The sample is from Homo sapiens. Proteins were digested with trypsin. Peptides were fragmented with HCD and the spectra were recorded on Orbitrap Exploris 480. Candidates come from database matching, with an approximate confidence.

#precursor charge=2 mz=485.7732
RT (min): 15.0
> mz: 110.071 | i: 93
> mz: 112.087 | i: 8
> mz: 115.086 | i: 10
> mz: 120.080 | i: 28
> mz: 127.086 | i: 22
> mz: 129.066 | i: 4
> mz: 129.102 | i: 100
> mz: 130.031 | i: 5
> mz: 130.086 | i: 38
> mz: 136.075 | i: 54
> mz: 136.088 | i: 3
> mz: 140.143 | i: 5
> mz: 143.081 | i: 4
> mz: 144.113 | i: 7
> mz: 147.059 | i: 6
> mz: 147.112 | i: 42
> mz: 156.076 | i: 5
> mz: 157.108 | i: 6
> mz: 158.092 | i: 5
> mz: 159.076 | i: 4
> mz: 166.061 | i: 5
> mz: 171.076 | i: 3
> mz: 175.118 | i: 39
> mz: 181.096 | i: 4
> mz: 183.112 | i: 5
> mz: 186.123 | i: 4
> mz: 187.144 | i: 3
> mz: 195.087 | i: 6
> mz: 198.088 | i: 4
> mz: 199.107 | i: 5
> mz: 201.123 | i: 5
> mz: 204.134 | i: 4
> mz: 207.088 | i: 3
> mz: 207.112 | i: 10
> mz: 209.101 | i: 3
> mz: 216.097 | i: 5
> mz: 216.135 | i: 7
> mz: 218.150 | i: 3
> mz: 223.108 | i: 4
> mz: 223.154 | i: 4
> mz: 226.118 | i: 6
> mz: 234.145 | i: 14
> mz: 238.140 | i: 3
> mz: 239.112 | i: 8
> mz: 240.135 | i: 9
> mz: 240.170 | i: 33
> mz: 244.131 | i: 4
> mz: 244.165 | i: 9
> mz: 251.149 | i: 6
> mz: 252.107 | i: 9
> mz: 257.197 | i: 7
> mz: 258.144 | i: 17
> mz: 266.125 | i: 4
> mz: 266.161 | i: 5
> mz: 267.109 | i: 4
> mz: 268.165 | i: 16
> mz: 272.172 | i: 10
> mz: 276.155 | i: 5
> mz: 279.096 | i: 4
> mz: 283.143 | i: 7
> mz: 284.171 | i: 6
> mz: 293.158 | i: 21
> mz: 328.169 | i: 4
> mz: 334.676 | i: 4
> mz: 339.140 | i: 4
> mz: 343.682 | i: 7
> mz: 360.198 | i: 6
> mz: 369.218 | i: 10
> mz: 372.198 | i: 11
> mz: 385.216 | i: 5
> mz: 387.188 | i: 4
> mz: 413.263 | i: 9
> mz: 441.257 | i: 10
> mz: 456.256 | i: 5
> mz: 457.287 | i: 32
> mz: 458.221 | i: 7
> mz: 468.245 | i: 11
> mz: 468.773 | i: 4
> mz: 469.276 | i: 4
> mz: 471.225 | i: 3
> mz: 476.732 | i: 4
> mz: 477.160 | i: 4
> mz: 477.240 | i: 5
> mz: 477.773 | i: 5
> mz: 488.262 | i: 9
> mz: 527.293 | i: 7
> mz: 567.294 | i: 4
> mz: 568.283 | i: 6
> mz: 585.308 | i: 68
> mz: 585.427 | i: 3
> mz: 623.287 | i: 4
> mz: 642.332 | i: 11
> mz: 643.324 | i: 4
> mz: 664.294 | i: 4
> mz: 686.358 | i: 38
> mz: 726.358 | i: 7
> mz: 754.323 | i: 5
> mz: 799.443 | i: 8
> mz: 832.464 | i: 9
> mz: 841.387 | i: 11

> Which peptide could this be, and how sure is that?
KEKPQGQR
Est. probability: 0.90
Competing matches: n/a

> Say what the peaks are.
y1 175.12
y3 360.20
y5 585.31
y5++ 293.16
b2 258.14
y1-H2O 157.11
y1-NH3 158.09
y4-NH3 471.23
y5-NH3 568.28
b2-H2O 240.14
immonium R-NH3 112.09